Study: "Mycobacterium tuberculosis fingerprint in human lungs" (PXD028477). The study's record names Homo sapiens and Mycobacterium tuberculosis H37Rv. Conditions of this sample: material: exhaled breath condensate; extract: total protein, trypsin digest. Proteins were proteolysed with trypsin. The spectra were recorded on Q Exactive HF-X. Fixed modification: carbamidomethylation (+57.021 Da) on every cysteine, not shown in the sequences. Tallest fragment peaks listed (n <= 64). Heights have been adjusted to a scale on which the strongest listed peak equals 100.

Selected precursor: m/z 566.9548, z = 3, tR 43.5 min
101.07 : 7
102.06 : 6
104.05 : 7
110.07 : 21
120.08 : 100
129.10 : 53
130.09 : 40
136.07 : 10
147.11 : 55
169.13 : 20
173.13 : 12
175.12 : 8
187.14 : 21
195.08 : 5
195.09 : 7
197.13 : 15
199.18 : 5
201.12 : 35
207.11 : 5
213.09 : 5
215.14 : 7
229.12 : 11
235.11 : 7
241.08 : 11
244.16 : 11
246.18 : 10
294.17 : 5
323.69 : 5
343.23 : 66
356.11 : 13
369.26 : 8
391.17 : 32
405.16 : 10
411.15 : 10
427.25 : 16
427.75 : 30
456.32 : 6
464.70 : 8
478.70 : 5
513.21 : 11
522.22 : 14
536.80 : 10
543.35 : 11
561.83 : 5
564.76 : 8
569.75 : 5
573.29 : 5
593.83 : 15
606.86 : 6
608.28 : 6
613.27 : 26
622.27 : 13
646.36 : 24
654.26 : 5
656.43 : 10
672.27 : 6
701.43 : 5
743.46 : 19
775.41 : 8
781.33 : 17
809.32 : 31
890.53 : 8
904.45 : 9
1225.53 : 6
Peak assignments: 147.11: y1 +K | 246.18: y2 +V | 343.23: y3 +P | 456.32: y4 +I | 543.35: y5 +S | 656.43: y6 +I | 743.46: y7 +S | 890.53: y8 +F | 606.86: y11(2+) +KGH | 241.08: b2 +[-17.0265]-QE | 356.11: b3 +D | 672.27: b6 +MKG | 809.32: b7 +H | 405.16: b7(2+) | 478.70: b8(2+) +F | 522.22: b9(2+) +S | 622.27: b11(2+) +IS | 129.10: y1-H2O | 130.09: y1-NH3 | 654.26: b6-H2O | 513.21: b9-H2O(2+) | 569.75: b10-H2O(2+) | 1225.53: b11-H2O | 613.27: b11-H2O(2+) | 213.09: a2 | 781.33: a7 | 169.13: int(PV-CO) | 173.13: int(SI-CO) | 195.09: int(GH) | 197.13: int(PV) | 201.12: int(SI) | 207.11: int(FS-CO) | 235.11: int(FS) | 101.07: imm(Q) | 102.06: imm(E) | 104.05: imm(M) | 110.07: imm(H) | 120.08: imm(F)
First choice: [-17.0265]-QEDMKGHFSISIPVK - high, 99%
Modified residues: cyclisation to pyroglutamate on the N-terminus | Theoretical neutral mass: 1697.8447 Da | Mass error: -1.2 ppm | Intensity explained: 71% | Backbone bonds with an ion: 12 of 14 | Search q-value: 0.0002 | From protein: Alpha-2-macroglobulin (A2M, P01023) | Position in protein: 517-531 | Species: Homo sapiens | Neutral mass: 1697.843 Da | Residues the ladder does not order: Q1-E2, K5-G6